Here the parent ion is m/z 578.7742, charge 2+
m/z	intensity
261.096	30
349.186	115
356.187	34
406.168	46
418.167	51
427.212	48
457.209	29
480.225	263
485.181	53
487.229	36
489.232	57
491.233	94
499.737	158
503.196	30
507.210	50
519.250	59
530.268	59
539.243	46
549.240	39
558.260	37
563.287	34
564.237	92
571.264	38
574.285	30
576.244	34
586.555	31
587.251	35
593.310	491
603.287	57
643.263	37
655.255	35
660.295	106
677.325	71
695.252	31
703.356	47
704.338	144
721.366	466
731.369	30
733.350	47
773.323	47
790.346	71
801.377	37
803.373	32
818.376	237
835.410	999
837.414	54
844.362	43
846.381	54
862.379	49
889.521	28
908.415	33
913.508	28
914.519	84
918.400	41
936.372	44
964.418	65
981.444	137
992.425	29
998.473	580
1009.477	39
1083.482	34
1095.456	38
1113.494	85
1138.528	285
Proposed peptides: {"GTYNQLMAMK": 0.99}
Modified residues: none
Molecular formula: C49H81N13O15S2
Explained intensity: 68%
Cleavages seen: 6 of 9
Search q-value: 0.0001
Taxon: Periconia digitata
Assignments:
ion	m/z
y7+	835.410
y8+	998.473
y5+	593.310
y6+	721.366
y4+	480.225
y7-NH3+	818.376
y8++	499.737
y6-NH3+	704.338
y8-NH3+	981.444
y3+	349.186
b6-NH3+	660.295
y8-NH3++	491.233
b5+	564.237
b6+	677.325
b7-H2O+	790.346
YNQL internal	519.250
b4-H2O+	418.167
b8-NH3+	862.379
YNQ internal	406.168
NQLM internal	487.229
NQL internal	356.187
b9-H2O+	992.425

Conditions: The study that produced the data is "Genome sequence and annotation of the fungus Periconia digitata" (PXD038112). Organism(s): Periconia digitata. The sample: strain: Y3 (CNCM I-4278); material: mycelium. Protein cleavage by trypsin. MS used: timsTOF Pro.